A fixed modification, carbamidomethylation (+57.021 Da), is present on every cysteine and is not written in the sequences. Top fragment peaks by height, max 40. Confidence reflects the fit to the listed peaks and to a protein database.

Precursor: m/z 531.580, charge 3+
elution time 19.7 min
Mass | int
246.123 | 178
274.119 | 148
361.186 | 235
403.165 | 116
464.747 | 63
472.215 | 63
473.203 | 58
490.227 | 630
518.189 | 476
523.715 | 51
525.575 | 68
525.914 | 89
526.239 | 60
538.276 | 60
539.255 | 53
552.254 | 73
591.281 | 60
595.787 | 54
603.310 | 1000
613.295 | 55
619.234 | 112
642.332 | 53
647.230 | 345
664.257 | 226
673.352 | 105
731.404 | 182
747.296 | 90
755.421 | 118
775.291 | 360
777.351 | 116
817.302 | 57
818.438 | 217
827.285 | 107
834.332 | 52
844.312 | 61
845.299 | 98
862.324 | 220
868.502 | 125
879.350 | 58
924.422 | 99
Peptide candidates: {"QYE[-18.0106]DEQSKLEADR": "80%"}
Neutral mass: 1591.718 Da
Assigned peaks:
b2-H2O+	274.119
y3+	361.186
b3+	403.165
y8-H2O++	464.747
y4-H2O+	472.215
y4-NH3+	473.203
y4+	490.227
b4+	518.189
parent-H2O+++	525.575
parent-H2O+++ 13C	525.914
y9++	538.276
b9++	552.254
y10++	595.787
y5+	603.310
a5+	619.234
b5+	647.230
y6+	731.404
a6+	747.296
b6+	775.291
y7+	818.438
a7+	834.332
b7-H2O+	844.312
b7-NH3+	845.299
b7+	862.324

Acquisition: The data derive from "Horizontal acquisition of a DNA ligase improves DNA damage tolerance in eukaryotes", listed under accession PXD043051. Sample source (organism): Adineta vaga. Recorded for this sample: material: whole animal soluble protein extract. Enzymatic digestion was performed using trypsin. Analysis was carried out on timsTOF Pro.